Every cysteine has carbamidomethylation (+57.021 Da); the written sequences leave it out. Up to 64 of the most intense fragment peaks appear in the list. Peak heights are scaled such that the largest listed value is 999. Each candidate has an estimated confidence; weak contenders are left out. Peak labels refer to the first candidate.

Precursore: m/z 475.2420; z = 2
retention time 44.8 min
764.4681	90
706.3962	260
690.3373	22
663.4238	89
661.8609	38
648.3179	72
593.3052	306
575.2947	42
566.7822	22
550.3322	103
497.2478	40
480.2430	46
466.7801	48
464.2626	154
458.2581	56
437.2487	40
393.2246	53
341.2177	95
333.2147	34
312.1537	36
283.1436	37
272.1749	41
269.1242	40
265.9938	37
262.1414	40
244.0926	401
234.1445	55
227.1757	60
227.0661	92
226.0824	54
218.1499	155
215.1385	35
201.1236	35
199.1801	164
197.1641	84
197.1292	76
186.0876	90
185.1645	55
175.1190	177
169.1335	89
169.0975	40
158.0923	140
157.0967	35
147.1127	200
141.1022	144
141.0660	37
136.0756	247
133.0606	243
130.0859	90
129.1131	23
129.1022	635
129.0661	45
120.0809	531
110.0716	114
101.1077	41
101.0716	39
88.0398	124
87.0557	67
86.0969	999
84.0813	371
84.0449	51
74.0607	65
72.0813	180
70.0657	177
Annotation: [(175.1190, "y1 +R"), (393.2246, "y3 +AF"), (464.2626, "y4 +A"), (593.3052, "y5 +E"), (244.0926, "b2 +DQ"), (158.0923, "y1-NH3"), (575.2947, "y5-H2O"), (226.0824, "b2-H2O"), (227.0661, "b2-NH3"), (88.0398, "a1"), (84.0449, "imm E-H2O"), (86.0969, "imm L/I"), (101.0716, "imm Q"), (120.0809, "imm F"), (129.1131, "imm R")]
Interpretation: DQIEAAFR
Est. probability: 99%
Other possibilities: nothing close
PTMs: none; Calculated mass: 948.4665 Da; Precursor error: +3.1 ppm; Matched intensity: 39%; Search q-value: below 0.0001; Residues the ladder does not order: D1-Q2, A6-F7
Probable second peptide in the scan: NATILVYR (2+, m/z 475.28): b2 186.0876, y3 437.2487, y4 550.3322, y5 663.4238, y6 764.4681

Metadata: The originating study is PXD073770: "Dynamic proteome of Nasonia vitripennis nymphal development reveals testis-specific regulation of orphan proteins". The analysed material came from Nasonia vitripennis. Peptides were produced with trypsin as the protease. Note that the instrument was Q Exactive HF.